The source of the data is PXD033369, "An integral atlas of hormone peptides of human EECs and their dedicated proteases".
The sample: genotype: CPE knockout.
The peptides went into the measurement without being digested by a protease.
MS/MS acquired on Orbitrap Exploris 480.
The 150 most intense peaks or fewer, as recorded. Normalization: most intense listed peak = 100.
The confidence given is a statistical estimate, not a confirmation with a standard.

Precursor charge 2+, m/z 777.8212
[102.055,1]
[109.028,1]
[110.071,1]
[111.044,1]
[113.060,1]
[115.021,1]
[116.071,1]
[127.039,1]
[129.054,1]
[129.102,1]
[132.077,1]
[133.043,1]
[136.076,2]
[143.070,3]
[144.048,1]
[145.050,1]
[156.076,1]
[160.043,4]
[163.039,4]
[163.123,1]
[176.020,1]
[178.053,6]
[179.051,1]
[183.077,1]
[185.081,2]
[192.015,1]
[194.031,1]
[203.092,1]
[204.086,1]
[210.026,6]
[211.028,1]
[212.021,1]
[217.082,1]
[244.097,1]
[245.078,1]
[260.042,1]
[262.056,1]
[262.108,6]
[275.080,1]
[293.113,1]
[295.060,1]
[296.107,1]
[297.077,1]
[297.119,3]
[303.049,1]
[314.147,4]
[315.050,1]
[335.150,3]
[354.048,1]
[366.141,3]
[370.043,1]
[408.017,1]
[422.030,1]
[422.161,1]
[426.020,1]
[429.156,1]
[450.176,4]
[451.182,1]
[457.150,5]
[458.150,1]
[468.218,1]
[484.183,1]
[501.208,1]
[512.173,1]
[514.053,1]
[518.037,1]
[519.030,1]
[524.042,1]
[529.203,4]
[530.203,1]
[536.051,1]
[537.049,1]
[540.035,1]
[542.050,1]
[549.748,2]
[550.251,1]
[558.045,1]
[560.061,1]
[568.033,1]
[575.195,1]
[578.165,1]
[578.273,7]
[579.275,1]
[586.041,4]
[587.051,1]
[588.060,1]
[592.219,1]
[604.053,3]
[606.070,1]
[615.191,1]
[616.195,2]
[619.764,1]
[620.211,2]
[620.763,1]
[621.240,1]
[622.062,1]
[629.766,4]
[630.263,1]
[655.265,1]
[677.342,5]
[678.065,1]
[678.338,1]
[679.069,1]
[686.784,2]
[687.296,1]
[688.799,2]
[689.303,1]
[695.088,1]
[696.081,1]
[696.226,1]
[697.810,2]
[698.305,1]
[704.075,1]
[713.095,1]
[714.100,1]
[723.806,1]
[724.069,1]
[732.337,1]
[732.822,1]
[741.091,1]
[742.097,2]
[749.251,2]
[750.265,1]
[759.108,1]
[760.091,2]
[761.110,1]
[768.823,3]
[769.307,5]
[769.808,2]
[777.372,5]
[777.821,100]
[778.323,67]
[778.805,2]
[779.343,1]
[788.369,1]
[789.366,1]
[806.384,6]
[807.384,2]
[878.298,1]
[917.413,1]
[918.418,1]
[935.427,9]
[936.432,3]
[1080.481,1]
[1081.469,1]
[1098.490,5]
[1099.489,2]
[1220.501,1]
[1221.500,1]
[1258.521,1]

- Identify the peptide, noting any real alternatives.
  #1 [Gln->pyro-Glu]-QANC[Carbamidomethyl]YEEVKDRC[Carbamidomethyl] (confidence 99%)

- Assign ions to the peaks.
  102.055: imm(E)
133.043: imm(C(cam))
136.076: imm(Y)
179.051: y(1)
183.077: b(2)
275.080: internal NC[Carbamidomethyl]
293.113: internal YE
297.119: b(3)
335.150: y(2)
429.156: a(4)
450.176: y(3)
451.182: y(3) 13C
457.150: b(4)
458.150: b(4) 13C
468.218: y(7)^2+
549.748: y(8)^2+
550.251: y(8)^2+ 13C
578.273: y(4)
579.275: y(4) 13C
592.219: a(5)
620.211: b(5)
629.766: y(9)^2+
630.263: y(9)^2+ 13C
677.342: y(5)
686.784: y(10)^2+
688.799: b(11)^2+
689.303: b(11)^2+ 13C
749.251: b(6)
769.307: parent-17^2+
769.808: parent-17^2+ 13C
777.821: parent^2+
778.323: parent^2+ 13C
788.369: y(6)-18
789.366: y(6)-18 13C
806.384: y(6)
807.384: y(6) 13C
878.298: b(7)
917.413: y(7)-18
918.418: y(7)-18 13C
935.427: y(7)
936.432: y(7) 13C
1080.481: y(8)-18
1081.469: y(8)-17
1098.490: y(8)
1099.489: y(8) 13C
1220.501: b(10)
1221.500: b(10) 13C
1258.521: y(9)

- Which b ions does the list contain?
  b2, b3, b4, b5, b6, b7, b10 and b11.

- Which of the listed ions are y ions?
  y1, y2, y3, y4, y5, y6, y7, y8, y9 and y10.

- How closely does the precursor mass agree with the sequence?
  That is an error of +2.6 ppm, since the calculated m/z is 777.8192.

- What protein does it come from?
  Cofilin-1 (CFL1, P23528), residues 136 to 147.